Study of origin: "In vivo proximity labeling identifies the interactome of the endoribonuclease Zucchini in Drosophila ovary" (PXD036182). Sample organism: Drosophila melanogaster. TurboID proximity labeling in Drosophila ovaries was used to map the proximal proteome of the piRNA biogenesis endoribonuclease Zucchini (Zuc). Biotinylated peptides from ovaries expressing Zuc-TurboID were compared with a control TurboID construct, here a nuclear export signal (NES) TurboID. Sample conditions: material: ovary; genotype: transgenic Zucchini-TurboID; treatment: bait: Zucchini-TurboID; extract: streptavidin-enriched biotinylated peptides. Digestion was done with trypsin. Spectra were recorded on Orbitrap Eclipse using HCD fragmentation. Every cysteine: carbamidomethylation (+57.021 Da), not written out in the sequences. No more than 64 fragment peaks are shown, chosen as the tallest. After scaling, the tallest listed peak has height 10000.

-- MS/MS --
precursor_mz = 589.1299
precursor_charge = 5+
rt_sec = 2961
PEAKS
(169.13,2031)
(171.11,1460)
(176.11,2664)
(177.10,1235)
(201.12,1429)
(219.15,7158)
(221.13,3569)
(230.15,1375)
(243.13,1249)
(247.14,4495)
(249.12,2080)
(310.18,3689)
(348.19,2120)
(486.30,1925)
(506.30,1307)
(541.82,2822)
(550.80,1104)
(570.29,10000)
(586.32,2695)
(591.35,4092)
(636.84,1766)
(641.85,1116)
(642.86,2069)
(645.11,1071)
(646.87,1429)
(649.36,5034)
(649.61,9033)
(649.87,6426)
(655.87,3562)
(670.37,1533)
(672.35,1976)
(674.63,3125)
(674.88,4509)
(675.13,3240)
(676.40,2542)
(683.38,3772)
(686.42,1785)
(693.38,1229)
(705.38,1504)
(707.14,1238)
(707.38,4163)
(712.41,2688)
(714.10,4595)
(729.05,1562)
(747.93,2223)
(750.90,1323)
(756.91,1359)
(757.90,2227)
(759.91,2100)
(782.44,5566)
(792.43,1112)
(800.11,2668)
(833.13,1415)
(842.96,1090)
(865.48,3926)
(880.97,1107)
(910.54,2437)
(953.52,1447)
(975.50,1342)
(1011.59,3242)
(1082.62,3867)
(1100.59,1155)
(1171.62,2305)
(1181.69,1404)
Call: VFTPVGKREQGTFALEVATKVLPYYK
Certainty: firm, 99%
Modifications: none
Elemental formula: C139H217N33O37
Theoretical neutral mass: 2940.6113 Da
Error: +0.6 ppm
Intensity explained: 52%
Bond coverage: 15 of 25
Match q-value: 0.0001
Neutral mass: 2940.613 Da
Stretches of unproven order: V1-F2, G6-F13, P23-Y24, Y25-K26
Fragment ions: 171.11 int(VA), 219.15 a(2), 221.13 int(FT-CO), 230.15 int(TK), 243.13 int(LE), 247.14 b(2), 249.12 int(FT), 310.18 y(2), 348.19 b(3), 506.30 y(8)++, 541.82 y(9)++, 570.29 y(4), 591.35 y(10)++, 641.85 b(12)-H2O++, 646.87 y(11)-H2O++, 655.87 y(11)++, 683.38 y(5), 712.41 y(12)++, 747.93 y(13)++, 750.90 b(14)-H2O++, 759.91 b(14)++, 782.44 y(6), 800.11 y(21)+++, 833.13 y(22)+++, 865.48 y(23)+++, 880.97 b(16)++, 910.54 y(7), 1011.59 y(8), 1082.62 y(9), 1181.69 y(10)